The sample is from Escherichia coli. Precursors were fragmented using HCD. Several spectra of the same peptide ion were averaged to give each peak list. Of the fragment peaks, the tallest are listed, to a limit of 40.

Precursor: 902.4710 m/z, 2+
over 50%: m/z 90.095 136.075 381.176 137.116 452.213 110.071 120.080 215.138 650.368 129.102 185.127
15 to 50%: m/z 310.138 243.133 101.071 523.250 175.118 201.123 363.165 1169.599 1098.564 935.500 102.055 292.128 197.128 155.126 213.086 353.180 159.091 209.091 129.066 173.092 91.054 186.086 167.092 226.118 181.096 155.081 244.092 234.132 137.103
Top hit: GASK[+42.0106]GEGLGNQFLTNIR, probability 60% or TPEDLAKHTLLHDASR, probability 5% or anything else, probability 35%
The fragments do not clearly separate these candidates.
Fragment annotation for the first candidate:
- 101.071: a2
- 102.055: imm(E)
- 120.080: imm(F)
- 129.066: b2
- 175.118: y1
- 363.165: b8-NH3++